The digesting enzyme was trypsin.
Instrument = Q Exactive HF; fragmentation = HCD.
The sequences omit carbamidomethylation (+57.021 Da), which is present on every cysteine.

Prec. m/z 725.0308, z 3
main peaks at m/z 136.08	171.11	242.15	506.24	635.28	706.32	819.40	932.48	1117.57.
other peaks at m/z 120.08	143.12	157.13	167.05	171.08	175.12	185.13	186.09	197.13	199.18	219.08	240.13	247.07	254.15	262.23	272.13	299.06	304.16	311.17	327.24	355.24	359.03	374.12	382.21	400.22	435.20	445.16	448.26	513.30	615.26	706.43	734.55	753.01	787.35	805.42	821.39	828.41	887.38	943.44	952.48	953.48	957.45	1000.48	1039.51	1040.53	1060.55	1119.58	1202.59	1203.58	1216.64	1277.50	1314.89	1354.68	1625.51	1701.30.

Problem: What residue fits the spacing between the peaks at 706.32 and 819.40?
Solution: The spacing of 113.08 matches leucine or isoleucine (L/I), whose residue mass is 113.08.

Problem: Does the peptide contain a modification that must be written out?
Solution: The answer is no.

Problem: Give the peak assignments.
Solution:
| m/z | ion |
|---|---|
| 706.32 | y6 |
| 819.40 | y7 |
| 1117.57 | y10 |
| 242.15 | b3 |
| 635.28 | y5 |
| 171.11 | b2 |
| 932.48 | y8 |
| 506.24 | y4 |
| 957.45 | b10 |
| 175.12 | y1 |
| 186.09 | int(GQ) |
| 1060.55 | y9 |
| 157.13 | int(AI-CO) |
| 143.12 | a2 |
| 435.20 | y3 |
| 374.12 | int(DEE) |
| 327.24 | a4 |
| 1216.64 | y11 |
| 304.16 | y2 |
| 828.41 | b9 |
| 513.30 | b6 |
| 1354.68 | b14 |
| 355.24 | b4 |
| 445.16 | int(ADEE) |
| 185.13 | int(AI) |
| 272.13 | int(AEA) |

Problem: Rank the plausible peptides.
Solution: VAAISAADEEVGQLIAEAMER
Probability: 0.99

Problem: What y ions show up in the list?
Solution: y1, y2, y3, y4, y5, y6, y7, y8, y9, y10 and y11.